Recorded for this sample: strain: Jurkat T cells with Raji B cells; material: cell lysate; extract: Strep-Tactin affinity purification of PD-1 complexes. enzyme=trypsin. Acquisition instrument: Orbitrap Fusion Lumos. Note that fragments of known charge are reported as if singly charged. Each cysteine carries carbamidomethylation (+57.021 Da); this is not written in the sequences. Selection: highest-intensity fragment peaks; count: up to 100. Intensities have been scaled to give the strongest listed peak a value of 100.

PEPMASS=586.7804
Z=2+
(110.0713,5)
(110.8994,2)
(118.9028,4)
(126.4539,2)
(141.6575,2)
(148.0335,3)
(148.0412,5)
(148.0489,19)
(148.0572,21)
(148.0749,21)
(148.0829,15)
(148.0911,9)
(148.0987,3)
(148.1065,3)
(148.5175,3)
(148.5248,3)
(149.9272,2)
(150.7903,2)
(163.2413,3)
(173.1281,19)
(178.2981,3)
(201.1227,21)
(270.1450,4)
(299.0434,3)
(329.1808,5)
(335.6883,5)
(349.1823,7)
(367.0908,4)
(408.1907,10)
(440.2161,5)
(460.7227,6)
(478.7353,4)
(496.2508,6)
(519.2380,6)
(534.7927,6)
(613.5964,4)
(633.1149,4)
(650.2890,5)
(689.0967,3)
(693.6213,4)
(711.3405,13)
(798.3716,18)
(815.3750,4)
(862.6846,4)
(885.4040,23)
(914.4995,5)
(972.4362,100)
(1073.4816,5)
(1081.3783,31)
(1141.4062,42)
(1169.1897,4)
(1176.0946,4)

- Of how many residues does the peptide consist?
  11 residues.

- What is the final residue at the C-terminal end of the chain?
  Arginine (R)

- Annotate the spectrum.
  349.18 -> y3; 496.25 -> y4; 711.34 -> y6; 798.37 -> y7; 885.40 -> y8; 972.44 -> y9; 1073.48 -> y10; 201.12 -> b2; 270.15 -> b3-H2O; 173.13 -> a2

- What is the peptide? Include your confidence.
  VTSSSSQFSSR, almost certain

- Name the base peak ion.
  m/z 972.4362 is identified as y9, representing the last 9 residues (SSSSQFSSR), charge 1+.